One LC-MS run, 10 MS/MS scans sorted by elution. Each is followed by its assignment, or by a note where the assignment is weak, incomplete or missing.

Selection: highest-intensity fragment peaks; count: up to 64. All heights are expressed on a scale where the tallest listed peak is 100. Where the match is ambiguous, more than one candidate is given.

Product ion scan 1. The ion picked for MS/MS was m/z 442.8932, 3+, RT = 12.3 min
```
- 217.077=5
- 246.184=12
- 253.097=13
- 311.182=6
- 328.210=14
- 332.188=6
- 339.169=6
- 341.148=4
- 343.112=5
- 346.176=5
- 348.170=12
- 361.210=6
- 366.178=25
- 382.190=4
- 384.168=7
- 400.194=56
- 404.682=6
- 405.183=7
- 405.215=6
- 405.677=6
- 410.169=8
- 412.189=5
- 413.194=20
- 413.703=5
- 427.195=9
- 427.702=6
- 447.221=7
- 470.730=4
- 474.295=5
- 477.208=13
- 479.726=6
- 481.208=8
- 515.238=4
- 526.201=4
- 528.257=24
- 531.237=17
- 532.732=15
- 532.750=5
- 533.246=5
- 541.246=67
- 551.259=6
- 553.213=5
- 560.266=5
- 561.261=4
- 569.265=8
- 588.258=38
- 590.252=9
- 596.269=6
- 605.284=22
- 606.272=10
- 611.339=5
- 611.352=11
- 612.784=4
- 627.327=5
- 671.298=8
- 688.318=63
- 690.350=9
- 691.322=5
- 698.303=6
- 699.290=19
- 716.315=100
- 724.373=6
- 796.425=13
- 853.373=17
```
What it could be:
  RQN(+0.98)MGQHLDVK (prob. 80%)
  RQ(+0.98)NMGQHLDVK (prob. 20%)
Protein match: Plasma membrane calcium-transporting ATPase 4 (ATP2B4, P23634); Protein's organism: Homo sapiens
Assignments under the best match:
* 246.18 = y2
* 348.17 = y9^3
* 361.21 = y3
* 366.18 = internal-HLD
* 382.19 = b3-H2O
* 400.19 = b3
* 427.20 = b7^2
* 474.30 = y4
* 531.24 = b4
* 532.73 = b9-NH3^2
* 541.25 = b9^2
* 560.27 = a5
* 588.26 = b5
* 611.35 = y5
* 688.32 = a6
* 698.30 = b6-H2O
* 699.29 = b6-NH3
* 716.32 = b6
* 796.43 = y7
* 853.37 = b7

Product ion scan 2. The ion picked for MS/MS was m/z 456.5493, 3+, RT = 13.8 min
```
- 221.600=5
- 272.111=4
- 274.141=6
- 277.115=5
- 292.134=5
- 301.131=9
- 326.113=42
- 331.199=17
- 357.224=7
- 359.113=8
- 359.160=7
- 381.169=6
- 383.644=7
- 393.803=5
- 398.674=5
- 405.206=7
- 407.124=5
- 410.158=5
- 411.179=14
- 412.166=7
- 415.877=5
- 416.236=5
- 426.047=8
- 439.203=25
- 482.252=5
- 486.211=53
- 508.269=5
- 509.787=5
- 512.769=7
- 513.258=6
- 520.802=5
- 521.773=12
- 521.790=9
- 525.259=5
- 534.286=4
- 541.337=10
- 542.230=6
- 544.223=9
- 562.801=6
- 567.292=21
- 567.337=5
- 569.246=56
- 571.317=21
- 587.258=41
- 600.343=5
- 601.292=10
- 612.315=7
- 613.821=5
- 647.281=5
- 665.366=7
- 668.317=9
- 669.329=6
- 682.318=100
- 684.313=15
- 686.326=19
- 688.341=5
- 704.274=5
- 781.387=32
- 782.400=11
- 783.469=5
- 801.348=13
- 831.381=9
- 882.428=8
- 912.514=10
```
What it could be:
  HYQGTVDKLC(+47.98)R (prob. 90%)
Chemical formula: C56H90N18O20S; Theoretical neutral mass: 1366.6299 Da; Protein match: Syntaxin-binding protein 1 (STXBP1, P61764); Protein's organism: Homo sapiens
Assignments:
* 301.13 = b2
* 326.11 = y2
* 411.18 = b3-H2O
* 412.17 = b3-NH3
* 439.20 = y3
* 486.21 = b4
* 512.77 = b9-H2O^2
* 513.26 = b9-NH3^2
* 521.77 = b9^2
* 525.26 = y9-H2O^2
* 567.29 = y4
* 569.25 = b5-H2O
* 587.26 = b5
* 668.32 = b6-H2O
* 682.32 = y5
* 686.33 = b6
* 781.39 = y6
* 801.35 = b7
* 882.43 = y7

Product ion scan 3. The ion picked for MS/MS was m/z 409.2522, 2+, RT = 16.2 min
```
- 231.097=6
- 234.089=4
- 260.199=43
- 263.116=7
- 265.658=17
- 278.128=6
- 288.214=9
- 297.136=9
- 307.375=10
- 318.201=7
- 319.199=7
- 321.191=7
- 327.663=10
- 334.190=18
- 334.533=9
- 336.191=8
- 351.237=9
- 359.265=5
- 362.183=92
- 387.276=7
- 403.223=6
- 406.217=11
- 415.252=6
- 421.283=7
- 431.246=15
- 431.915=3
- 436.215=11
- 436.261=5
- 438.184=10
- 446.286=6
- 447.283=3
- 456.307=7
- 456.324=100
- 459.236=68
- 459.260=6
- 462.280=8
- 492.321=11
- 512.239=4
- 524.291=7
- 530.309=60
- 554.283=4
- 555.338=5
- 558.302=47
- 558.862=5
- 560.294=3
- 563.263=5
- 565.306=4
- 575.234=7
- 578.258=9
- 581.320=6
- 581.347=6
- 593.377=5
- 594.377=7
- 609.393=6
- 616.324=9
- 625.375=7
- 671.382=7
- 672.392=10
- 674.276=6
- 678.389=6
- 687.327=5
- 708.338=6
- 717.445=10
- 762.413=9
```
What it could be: no peptide assigned

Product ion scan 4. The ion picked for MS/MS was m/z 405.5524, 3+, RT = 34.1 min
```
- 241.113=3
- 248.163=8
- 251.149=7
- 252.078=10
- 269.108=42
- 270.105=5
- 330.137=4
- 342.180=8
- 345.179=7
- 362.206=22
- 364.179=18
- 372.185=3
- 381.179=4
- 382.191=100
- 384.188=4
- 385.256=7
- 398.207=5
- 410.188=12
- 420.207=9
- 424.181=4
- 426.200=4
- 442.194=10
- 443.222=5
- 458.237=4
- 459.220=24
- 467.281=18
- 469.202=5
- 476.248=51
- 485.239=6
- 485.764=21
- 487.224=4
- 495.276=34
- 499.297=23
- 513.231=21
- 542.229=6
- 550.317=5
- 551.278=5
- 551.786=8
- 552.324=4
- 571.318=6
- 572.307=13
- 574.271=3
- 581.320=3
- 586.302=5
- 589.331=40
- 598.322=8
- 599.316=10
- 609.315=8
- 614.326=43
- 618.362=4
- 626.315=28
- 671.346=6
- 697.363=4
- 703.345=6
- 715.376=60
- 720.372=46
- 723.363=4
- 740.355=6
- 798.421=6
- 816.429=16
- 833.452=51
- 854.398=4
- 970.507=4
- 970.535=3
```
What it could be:
  IMHLMINNTK (prob. 99%)
Chemical formula: C52H91N15O14S2; Theoretical neutral mass: 1213.6311 Da; Termini: one end was not made by the enzyme
Assignments:
* 241.11 = internal-MH-CO
* 248.16 = y2
* 251.15 = internal-HL
* 269.11 = internal-MH
* 342.18 = internal-INN
* 345.18 = y3-NH3
* 362.21 = y3
* 364.18 = b3-H2O
* 382.19 = b3
* 443.22 = internal-INNT
* 458.24 = y4-H2O
* 459.22 = y4-NH3
* 467.28 = a4
* 476.25 = y4
* 485.76 = y8^2
* 495.28 = b4
* 513.23 = internal-MHLM
* 551.28 = y9^2
* 571.32 = y5-H2O
* 572.31 = y5-NH3
* 589.33 = y5
* 598.32 = a5
* 626.32 = b5
* 703.35 = y6-NH3
* 720.37 = y6
* 816.43 = y7-NH3
* 833.45 = y7
* 970.51 = y8

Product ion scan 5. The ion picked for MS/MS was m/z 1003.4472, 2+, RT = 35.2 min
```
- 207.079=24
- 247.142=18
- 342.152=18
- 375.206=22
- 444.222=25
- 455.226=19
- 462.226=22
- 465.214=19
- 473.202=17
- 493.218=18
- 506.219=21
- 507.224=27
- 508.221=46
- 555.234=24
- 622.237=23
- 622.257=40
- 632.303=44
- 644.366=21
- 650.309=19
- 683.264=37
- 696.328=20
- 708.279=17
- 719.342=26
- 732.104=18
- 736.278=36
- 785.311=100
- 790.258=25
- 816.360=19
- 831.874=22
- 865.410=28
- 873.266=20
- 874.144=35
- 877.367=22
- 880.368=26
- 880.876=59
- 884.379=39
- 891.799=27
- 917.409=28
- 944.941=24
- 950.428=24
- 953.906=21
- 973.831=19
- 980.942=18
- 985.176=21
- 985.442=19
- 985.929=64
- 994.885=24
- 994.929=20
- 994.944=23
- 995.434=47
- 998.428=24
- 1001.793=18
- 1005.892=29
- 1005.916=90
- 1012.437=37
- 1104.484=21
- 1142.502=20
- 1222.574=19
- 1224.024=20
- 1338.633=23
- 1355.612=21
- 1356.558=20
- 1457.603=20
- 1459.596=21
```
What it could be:
  VFQSSTSQEQVYN(+0.98)DC(+71.04)AK (prob. 99%)
Chemical formula: C84H128N22O33S; Theoretical neutral mass: 2004.8735 Da; Protein match: Kinesin-1 heavy chain (KIF5B, P33176); Protein's organism: Homo sapiens
Assignments:
* 247.14 = b2
* 375.21 = b3
* 444.22 = b4-H2O
* 462.23 = b4
* 506.22 = internal-QVYN(+0.98)
* 507.22 = y4
* 622.26 = y5
* 632.30 = b6-H2O
* 650.31 = b6
* 719.34 = b7-H2O
* 785.31 = y6
* 816.36 = y14^2
* 865.41 = b8
* 880.37 = y15^2
* 884.38 = y7
* 953.91 = y16^2
* 994.93 = prec-NH3^2
* 995.43 = y8-NH3
* 1012.44 = y8
* 1104.48 = b10-H2O
* 1356.56 = y11
* 1457.60 = y12

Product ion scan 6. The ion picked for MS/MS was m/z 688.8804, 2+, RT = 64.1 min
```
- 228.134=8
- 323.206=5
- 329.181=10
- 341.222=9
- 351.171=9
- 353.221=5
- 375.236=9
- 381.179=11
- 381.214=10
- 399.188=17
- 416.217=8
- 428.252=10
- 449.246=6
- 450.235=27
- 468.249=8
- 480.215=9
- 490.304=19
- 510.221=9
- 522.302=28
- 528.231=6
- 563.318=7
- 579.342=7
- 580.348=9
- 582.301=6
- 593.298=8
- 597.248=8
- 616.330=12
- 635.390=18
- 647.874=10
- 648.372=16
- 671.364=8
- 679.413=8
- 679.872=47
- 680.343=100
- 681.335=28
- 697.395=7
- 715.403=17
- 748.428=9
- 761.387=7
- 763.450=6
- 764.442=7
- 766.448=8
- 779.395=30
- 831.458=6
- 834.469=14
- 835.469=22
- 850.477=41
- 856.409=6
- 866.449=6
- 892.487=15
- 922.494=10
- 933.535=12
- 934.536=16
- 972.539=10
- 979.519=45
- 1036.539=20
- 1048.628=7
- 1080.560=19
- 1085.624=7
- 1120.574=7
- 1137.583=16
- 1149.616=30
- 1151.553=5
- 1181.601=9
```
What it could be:
  QVLGSLVSLEM(+15.99)GK (prob. 99%)
Chemical formula: C59H105N15O20S; Theoretical neutral mass: 1375.7381 Da; Protein match: Alpha-aminoadipic semialdehyde dehydrogenase (ALDH7A1, P49419); Protein's organism: Homo sapiens; Termini: one end was not made by the enzyme
Assignments:
* 228.13 = b2
* 323.21 = b3-H2O
* 341.22 = b3
* 351.17 = y3
* 381.21 = b4-NH3
* 416.22 = y4-CH4SO
* 468.25 = b5-NH3
* 480.22 = y4
* 580.35 = b6-H2O
* 593.30 = y5
* 616.33 = y12-NH3^2
* 679.41 = b7-H2O
* 679.87 = prec-H2O^2
* 715.40 = y7-CH4SO
* 761.39 = y7-H2O
* 766.45 = b8-H2O
* 779.40 = y7
* 892.49 = y8
* 972.54 = y10-CH4SO
* 979.52 = y9
* 1036.54 = y10
* 1085.62 = y11-CH4SO
* 1149.62 = y11

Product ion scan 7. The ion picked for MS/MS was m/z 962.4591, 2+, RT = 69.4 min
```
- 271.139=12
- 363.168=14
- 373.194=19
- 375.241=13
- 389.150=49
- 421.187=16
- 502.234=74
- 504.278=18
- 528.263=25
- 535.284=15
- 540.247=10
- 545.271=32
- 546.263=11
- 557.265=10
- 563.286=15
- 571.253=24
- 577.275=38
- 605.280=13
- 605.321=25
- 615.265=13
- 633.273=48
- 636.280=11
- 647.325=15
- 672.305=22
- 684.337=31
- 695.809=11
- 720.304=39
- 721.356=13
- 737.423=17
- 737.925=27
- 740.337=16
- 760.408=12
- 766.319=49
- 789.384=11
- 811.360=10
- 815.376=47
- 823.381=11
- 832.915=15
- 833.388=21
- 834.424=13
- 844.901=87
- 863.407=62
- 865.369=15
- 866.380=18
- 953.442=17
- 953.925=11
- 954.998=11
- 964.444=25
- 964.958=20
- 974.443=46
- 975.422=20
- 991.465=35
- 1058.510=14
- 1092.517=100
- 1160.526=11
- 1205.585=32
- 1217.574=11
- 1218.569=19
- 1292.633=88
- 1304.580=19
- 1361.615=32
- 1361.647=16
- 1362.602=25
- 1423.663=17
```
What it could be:
  GATFSVGSGSVYAYGVMDR (prob. 90%)
Chemical formula: C84H126N22O28S; Theoretical neutral mass: 1922.8833 Da; Protein match: Proteasome subunit beta type-5 (PSMB5, P28074); Protein's organism: Homo sapiens; Termini: one end was not made by the enzyme
Assignments:
* 421.19 = y3
* 528.26 = y9-H2O^2
* 535.28 = a6
* 545.27 = b6-H2O
* 563.29 = b6
* 577.28 = y5
* 672.31 = y13-H2O^2
* 740.34 = y6
* 833.39 = b10-H2O
* 953.44 = prec-H2O^2
* 953.93 = prec-NH3^2
* 974.44 = y8
* 1160.53 = y10
* 1217.57 = y11
* 1304.58 = y12
* 1361.62 = y13

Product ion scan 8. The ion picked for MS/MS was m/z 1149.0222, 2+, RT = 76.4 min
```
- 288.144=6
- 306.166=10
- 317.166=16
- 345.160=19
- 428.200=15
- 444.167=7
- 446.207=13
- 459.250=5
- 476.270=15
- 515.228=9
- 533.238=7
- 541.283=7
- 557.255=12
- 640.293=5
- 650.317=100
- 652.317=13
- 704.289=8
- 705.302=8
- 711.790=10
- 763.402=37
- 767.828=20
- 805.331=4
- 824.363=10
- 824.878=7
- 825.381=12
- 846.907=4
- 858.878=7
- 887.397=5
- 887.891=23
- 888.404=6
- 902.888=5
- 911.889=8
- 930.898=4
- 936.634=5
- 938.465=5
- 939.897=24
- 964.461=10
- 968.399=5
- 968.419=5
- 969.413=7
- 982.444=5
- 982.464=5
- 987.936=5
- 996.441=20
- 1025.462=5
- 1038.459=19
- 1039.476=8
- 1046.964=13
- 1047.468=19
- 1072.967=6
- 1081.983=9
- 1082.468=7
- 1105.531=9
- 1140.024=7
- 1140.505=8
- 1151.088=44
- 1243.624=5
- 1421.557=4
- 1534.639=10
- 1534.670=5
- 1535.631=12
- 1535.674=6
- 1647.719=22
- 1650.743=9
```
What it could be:
  ADQELM(+15.99)TYSHDNIIC(+71.04)GITSV (prob. 99%)
Chemical formula: C96H153N25O36S2; Theoretical neutral mass: 2296.0351 Da; Protein match: Guanine nucleotide-binding protein G(I)/G(S)/G(T) subunit beta-1 (GNB1, P62873); Protein's organism: Homo sapiens; Termini: one end was not made by the enzyme
Assignments:
* 306.17 = y3
* 345.16 = internal-IC(+71.04)G
* 444.17 = b4
* 446.21 = internal-C(+71.04)GIT
* 476.27 = y5
* 557.26 = b5
* 640.29 = b6-CH4SO
* 650.32 = y6
* 704.29 = b6
* 763.40 = y7
* 767.83 = b13^2
* 805.33 = b7
* 824.36 = b14^2
* 902.89 = b15-NH3^2
* 930.90 = b16-H2O^2
* 939.90 = b16^2
* 968.40 = b8
* 987.94 = b17-NH3^2
* 996.44 = b17^2
* 1038.46 = b18-NH3^2
* 1046.96 = b18^2
* 1047.47 = y18-NH3^2
* 1081.98 = b19-NH3^2
* 1140.02 = prec-H2O^2
* 1140.51 = prec-NH3^2
* 1421.56 = b12
* 1534.64 = b13
* 1535.63 = b13 13C
* 1647.72 = b14

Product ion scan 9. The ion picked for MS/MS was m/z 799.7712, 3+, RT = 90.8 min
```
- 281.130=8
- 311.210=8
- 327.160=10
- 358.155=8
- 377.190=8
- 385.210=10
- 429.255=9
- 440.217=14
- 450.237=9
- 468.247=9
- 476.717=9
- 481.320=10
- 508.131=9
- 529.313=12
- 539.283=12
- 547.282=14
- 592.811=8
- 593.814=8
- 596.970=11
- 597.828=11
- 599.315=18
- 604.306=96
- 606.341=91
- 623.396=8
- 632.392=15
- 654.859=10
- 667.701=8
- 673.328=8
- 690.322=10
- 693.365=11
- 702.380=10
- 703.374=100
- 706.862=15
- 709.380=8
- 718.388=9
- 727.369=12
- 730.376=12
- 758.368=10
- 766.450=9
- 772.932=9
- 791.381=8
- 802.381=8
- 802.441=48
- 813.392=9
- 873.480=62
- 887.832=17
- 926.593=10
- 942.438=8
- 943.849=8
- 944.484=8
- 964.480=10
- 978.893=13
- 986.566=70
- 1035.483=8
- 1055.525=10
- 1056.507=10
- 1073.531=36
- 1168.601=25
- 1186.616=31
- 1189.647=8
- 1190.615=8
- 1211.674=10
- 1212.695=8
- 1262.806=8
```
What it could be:
  SALGQSC(+71.04)LLELPQIAVVGGQSAGK (prob. 90%)
Chemical formula: C103H177N29O34S; Theoretical neutral mass: 2396.2733 Da; Protein match: Dynamin-3 (DNM3, Q9UQ16); Protein's organism: Homo sapiens; Termini: one end was not made by the enzyme
Assignments:
* 440.22 = b5-NH3
* 468.25 = internal-ELPQ
* 547.28 = y6
* 597.83 = y13-NH3^2
* 604.31 = y7
* 606.34 = y13^2
* 703.37 = y8
* 709.38 = y21^3
* 802.44 = y9
* 813.39 = b8-H2O
* 873.48 = y10
* 944.48 = b9
* 986.57 = y11
* 1055.53 = b10-H2O
* 1056.51 = b10-NH3
* 1073.53 = b10
* 1168.60 = b11-H2O
* 1186.62 = b11
* 1211.67 = y13

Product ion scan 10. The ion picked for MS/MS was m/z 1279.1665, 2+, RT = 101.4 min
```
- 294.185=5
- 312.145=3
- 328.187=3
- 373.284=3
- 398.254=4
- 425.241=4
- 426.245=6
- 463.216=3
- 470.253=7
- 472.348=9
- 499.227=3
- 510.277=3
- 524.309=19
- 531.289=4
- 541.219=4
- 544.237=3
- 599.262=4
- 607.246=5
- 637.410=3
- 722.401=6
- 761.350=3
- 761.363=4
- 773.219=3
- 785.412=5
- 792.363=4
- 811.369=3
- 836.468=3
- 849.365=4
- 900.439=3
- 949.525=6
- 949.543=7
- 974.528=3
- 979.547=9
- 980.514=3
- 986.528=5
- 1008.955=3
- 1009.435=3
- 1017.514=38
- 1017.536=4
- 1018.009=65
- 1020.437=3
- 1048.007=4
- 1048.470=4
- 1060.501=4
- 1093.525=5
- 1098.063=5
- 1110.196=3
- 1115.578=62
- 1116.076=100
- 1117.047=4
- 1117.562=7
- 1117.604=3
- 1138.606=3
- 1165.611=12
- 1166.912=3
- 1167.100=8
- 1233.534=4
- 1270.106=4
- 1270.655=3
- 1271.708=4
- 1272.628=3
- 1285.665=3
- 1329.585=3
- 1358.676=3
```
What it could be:
  DLVPVPTNLYGDFFTGDAYVILK (prob. 70%)
  another sequence or form (prob. 30%)
Assignments:
* 328.19 = b3
* 373.28 = y3
* 425.24 = b4
* 472.35 = y4
* 524.31 = b5
* 722.40 = b7
* 949.54 = b9
* 979.55 = y9
* 1017.51 = y18^2
* 1018.01 = y18^2 13C
* 1115.58 = y20^2
* 1116.08 = y20^2 13C
* 1270.66 = prec-NH3^2

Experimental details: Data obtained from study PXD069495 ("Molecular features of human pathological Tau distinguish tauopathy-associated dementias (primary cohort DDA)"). The biological material was derived from Homo sapiens. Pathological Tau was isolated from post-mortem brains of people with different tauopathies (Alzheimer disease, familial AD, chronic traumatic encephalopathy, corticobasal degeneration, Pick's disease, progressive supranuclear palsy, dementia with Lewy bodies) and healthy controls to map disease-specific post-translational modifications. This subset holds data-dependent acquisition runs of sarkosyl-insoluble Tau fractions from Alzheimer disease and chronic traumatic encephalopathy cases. Sample conditions: material: cerebral cortex; clinical group: chronic traumatic encephalopathy; extract: sarkosyl-insoluble fraction. Proteins were digested with trypsin. The data come from timsTOF Pro.